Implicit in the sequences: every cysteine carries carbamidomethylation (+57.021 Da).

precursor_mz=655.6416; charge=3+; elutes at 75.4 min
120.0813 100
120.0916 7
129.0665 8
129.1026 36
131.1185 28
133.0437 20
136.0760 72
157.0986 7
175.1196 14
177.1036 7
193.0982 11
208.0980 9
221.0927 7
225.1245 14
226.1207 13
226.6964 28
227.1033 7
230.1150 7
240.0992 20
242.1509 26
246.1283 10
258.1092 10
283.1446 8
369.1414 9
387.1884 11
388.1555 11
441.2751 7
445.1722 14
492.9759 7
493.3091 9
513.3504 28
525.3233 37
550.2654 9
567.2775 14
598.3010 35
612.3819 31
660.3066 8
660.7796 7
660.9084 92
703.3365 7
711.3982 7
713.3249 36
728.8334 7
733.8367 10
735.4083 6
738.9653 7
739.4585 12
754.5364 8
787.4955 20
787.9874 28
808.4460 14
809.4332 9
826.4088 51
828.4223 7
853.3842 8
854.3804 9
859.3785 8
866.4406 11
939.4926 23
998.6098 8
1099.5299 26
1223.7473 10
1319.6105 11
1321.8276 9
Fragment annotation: 120.0813 Imm-F; 129.1026 y1-H2O+; 133.0437 Imm-C(cam); 136.0760 Imm-Y; 225.1245 b2-NH3+; 242.1509 b2+; 387.1884 y3-NH3+; 550.2654 y9++; 598.3010 y5+; 660.3066 y11++; 713.3249 y6+; 733.8367 y12++; 826.4088 y7+; 853.3842 y14-H2O++; 939.4926 y8+; 1099.5299 y9+; 1319.6105 y11+
Peptide: LQQEFGYCILDGHQEK
ID confidence: near certain
PTMs: only the fixed ones; Theoretical neutral mass: 1963.9098 Da; Precursor mass error: -3.5 ppm; Explained intensity: 43%; Backbone bonds with an ion: 8 of 15; Source protein: DNA topoisomerase I, mitochondrial (TOP1MT, Q969P6); Location: 170-185; Species: Homo sapiens

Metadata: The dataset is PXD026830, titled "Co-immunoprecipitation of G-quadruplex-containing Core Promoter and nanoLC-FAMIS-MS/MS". Species: Homo sapiens. Cleavage enzyme: trypsin. MS/MS on Orbitrap Exploris 480, fragmentation by HCD.